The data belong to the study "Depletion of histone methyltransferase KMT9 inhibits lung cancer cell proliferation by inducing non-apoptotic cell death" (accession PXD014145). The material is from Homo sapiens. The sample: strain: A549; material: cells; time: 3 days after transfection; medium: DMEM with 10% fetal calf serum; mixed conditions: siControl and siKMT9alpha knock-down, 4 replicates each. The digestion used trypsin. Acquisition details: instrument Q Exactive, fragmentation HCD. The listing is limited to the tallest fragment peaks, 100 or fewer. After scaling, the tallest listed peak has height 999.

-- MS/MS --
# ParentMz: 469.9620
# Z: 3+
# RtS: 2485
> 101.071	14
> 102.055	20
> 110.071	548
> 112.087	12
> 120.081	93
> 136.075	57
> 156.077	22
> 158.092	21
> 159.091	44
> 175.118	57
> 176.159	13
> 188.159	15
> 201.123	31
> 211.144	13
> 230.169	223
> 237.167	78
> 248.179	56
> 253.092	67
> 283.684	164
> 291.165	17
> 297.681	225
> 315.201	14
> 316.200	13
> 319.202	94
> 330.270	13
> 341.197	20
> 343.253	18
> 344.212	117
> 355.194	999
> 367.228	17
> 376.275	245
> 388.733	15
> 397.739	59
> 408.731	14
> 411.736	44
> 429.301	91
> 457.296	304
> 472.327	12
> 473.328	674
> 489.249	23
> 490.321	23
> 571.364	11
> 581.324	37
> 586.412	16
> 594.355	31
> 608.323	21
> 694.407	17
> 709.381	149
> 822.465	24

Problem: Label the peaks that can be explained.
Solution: 376.275 y1 +K[TMT6plex], 473.328 y2 +P, 237.167 y2²⁺, 586.412 y3 +I, 344.212 b1 +[TMT6plex]-N, 457.296 b2 +I, 594.355 b3 +H, 297.681 b3²⁺, 709.381 b4 +D, 355.194 b4²⁺, 822.465 b5 +L, 411.736 b5²⁺, 429.301 a2, 211.144 internal-IP, 253.092 internal-HD, 110.071 imm(H), 230.169 intact tag

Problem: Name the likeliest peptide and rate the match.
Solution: [TMT6plex]-NIHDLIPK[TMT6plex]
Reliability: 99%